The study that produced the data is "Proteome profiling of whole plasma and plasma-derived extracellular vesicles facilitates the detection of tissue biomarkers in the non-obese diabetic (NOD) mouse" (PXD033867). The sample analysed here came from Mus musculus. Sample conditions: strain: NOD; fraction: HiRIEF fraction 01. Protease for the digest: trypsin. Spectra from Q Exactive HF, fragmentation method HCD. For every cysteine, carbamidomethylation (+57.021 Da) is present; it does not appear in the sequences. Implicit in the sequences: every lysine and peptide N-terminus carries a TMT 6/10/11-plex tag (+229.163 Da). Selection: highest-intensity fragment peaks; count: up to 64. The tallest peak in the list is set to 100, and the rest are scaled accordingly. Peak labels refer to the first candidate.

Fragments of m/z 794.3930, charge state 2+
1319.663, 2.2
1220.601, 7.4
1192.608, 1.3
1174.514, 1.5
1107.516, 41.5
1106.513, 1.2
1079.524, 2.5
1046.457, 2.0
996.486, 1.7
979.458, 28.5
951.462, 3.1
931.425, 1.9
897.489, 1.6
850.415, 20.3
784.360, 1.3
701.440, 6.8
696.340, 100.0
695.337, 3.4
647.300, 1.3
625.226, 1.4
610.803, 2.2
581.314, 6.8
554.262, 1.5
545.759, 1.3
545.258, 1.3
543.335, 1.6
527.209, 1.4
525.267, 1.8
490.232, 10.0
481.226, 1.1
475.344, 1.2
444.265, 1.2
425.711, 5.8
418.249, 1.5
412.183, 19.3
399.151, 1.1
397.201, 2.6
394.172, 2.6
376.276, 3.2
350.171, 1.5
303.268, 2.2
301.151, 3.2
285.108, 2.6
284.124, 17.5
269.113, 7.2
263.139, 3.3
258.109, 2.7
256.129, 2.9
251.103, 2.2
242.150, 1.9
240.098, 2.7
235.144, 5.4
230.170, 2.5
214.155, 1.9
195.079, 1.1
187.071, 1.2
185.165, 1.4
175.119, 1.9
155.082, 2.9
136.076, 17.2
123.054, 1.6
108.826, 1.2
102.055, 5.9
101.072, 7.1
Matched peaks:
* 269.113 = y2
* 418.249 = b2
* 581.314 = b3
* 696.340 = b4
* 850.415 = b6
* 979.458 = b7
* 1107.516 = b8
* 1220.601 = b9
* 1319.663 = b10
* 251.103 = y2-H2O
* 350.171 = y3-H2O
* 951.462 = a7
* 1079.524 = a8
* 1192.608 = a9
* 155.082 = internal PG
* 187.071 = internal GE
* 214.155 = internal QI-CO
* 235.144 = internal VY-CO
* 240.098 = internal EQ-H2O
* 242.150 = internal QI
* 258.109 = internal EQ
* 263.139 = internal VY
* 284.124 = internal PGE
* 399.151 = internal DPGE
* 412.183 = internal PGEQ
* 525.267 = internal PGEQI
* 101.072 = imm Q
* 102.055 = imm E
* 136.076 = imm Y
* 230.170 = cleaved tag
Leading candidate: TSYDPGEQIVYS, probability 99%
Matched intensity: 80% | Precursor neutral mass: 1586.771 Da | Termini: one end was not made by the enzyme | Order not shown by the fragments: T1-S2, P5-G6, Y11-S12